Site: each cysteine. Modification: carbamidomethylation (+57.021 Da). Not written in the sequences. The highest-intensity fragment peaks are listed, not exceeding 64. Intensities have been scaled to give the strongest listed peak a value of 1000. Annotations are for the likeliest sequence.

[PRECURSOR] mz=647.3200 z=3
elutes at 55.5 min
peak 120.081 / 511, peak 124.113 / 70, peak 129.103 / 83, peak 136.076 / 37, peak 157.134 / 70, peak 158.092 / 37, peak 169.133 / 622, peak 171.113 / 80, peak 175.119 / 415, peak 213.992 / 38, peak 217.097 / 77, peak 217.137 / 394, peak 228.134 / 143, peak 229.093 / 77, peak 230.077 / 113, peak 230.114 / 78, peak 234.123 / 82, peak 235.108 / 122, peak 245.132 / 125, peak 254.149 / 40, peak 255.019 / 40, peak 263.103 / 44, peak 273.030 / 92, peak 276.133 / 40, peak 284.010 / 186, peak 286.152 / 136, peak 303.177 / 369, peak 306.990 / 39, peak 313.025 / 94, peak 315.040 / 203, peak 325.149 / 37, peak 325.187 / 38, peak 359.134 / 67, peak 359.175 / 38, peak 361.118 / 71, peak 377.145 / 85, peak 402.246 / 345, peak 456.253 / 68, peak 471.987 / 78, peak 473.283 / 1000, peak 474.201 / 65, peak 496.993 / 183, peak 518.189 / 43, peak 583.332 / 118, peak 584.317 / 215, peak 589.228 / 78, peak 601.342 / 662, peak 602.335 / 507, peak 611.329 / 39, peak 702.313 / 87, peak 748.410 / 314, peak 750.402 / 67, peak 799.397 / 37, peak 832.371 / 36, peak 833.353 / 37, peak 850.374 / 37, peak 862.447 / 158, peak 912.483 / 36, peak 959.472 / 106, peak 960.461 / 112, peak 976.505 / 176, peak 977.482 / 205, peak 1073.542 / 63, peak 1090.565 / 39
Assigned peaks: y4 at 473.283, y5 at 601.342, immonium F at 120.081, y1 at 175.119, a2 at 217.137, y2 at 303.177, y3 at 402.246, y6 at 748.410, y5-NH3 at 584.317, y8 at 977.482, y7 at 862.447, int. VQ at 228.134, y2-NH3 at 286.152, b2 at 245.132, int. FS at 235.108, int. ND at 230.077, y8-NH3 at 960.461, int. NDF at 377.145, int. AV at 171.113, int. SAA at 230.114, int. FS-H2O at 217.097, int. MND at 361.118, y4-NH3 at 456.253, b4 at 474.201, y9-NH3 at 1073.542, int. DF at 263.103, int. FQ at 276.133, y9 at 1090.565, b3 at 359.175, b8-NH3 at 833.353, b8 at 850.374, y1-NH3 at 158.092, b8-H2O at 832.371
Peptide call: LMNDFSAALN(+0.98)NFQAVQR, good, 85%; else something else, speculative, 15%
Modifications: deamidation on N10 | Monoisotopic mass: 1938.9258 Da | Cleavages seen: 12 of 16 | Source protein: Syntaxin-12 (STX12, Q86Y82) | Protein positions: 106-122 | Species: Homo sapiens | Precursor neutral mass: 1938.938 Da

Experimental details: The sample originates from Homo sapiens. The digesting enzyme was trypsin. MS2 fragmentation method: HCD.